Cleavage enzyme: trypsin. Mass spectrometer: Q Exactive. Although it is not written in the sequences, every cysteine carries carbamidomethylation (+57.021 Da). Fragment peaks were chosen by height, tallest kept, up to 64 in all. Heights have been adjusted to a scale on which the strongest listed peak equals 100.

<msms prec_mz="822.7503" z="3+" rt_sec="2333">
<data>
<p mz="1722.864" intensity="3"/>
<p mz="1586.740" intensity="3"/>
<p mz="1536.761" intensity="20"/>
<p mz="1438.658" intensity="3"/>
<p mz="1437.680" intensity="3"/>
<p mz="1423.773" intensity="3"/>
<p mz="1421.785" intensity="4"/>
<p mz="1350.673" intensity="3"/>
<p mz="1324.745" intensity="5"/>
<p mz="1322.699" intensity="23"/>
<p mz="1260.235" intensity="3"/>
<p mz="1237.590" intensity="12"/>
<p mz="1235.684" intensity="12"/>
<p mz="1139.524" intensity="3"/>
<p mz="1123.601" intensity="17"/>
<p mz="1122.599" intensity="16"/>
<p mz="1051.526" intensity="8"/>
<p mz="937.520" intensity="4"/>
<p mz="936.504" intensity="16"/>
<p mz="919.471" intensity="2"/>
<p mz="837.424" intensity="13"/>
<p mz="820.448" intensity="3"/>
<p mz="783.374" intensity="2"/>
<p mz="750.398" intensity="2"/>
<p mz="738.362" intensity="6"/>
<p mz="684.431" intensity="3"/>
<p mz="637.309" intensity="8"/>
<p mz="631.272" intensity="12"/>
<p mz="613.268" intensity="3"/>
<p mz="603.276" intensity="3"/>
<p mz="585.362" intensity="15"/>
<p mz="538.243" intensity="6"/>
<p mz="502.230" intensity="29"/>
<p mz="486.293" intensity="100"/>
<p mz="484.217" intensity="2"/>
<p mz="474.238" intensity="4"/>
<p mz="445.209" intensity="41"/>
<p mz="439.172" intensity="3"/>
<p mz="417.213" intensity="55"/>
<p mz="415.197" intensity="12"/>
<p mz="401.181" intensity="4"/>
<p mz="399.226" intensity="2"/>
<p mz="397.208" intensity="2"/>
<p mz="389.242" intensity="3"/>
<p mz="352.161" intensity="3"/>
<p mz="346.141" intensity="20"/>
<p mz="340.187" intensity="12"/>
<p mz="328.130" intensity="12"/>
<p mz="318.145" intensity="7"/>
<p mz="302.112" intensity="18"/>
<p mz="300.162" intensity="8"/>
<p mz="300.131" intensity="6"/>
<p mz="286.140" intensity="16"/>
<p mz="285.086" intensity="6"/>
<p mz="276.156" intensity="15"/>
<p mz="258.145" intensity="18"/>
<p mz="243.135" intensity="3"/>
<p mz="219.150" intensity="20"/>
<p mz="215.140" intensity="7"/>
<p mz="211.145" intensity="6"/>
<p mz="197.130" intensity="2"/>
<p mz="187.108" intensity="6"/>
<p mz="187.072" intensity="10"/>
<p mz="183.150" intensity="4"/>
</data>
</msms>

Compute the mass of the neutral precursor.
Using (m/z − 1.00728) × 3, the mass is 2465.229 Da.

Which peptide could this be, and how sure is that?
[-17.0265]-QSFVGEIWDVSLWDHVVPLEK
Estimated confidence: 99%
Alternatives: none

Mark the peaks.
- y2, 276.156
- y3, 389.242
- y4, 486.293
- y5, 585.362
- y6, 684.431
- y9, 1122.599
- y10, 1235.684
- y11, 1322.699
- y12, 1421.785
- b3, 346.141
- b4, 445.209
- b5, 502.230
- b6, 631.272
- y2-H2O, 258.145
- b3-H2O, 328.130
- b5-H2O, 484.217
- b6-H2O, 613.268
- a3, 318.145
- a4, 417.213
- a5, 474.238
- a6, 603.276
- PL-CO internal, 183.150
- GE internal, 187.072
- VS internal, 187.108
- VP internal, 197.130
- PL internal, 211.145
- EI-CO internal, 215.140
- EI internal, 243.135
- VGE internal, 286.140
- WD internal, 302.112
- PLE internal, 340.187
- DHV internal, 352.161
- VGEI internal, 399.226
- WDV internal, 401.181
- IWD internal, 415.197
- WDH internal, 439.172
- WDHV internal, 538.243
- y9 M+1, 1123.601

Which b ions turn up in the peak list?
b3, b4, b5 and b6.

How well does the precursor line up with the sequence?
Computed m/z 822.7495, giving +1.0 ppm error.

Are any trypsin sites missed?
Missed cleavages: none.

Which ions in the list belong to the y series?
y2, y3, y4, y5, y6, y9, y10, y11 and y12.